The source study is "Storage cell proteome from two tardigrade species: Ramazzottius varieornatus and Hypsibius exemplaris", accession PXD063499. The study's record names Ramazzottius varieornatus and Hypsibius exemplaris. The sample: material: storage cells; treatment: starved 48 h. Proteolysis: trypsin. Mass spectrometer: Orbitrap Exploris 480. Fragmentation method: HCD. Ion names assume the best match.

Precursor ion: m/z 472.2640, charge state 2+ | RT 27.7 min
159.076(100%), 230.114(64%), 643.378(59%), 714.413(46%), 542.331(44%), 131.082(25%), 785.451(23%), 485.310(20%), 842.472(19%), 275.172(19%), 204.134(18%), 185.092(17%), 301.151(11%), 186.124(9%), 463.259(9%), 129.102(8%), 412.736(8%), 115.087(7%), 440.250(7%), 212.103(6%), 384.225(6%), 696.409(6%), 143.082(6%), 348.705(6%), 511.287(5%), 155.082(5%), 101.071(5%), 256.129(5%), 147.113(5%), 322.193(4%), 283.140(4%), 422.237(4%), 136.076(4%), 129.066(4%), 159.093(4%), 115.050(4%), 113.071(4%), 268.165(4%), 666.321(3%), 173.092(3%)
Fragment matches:
101.071	internal GA-CO
115.087	internal AA-CO
129.066	internal GA
129.102	y1-H2O
131.082	a2
143.082	internal AA
147.113	y1
155.082	internal GP
159.076	b2
173.092	internal AT
186.124	y2-H2O
204.134	y2
212.103	b3-H2O
230.114	b3
256.129	internal TGP
268.165	internal GPL
275.172	y3
283.140	b4-H2O
301.151	b4
322.193	y7++
348.705	y8-H2O++
384.225	y9-H2O++
412.736	y10-H2O++
463.259	precursor-H2O++
485.310	y5
542.331	y6
643.378	y7
696.409	y8-H2O
714.413	y8
785.451	y9
842.472	y10
Suggested sequence: TGAATGPLAGK
Assignment confidence: confident
PTMs: none; Chemical formula: C40H70N12O14; Calculated monoisotopic mass: 942.5134 Da; Precursor error: +0.0 ppm; Explained intensity: 91%; Cleavages seen: 9 of 10; Protein: Glycine zipper domain-containing protein (RvY_10343-1, A0A1D1VCG1); Location: 107-117; Taxon: Ramazzottius varieornatus; Residues the ladder does not order: P7-L8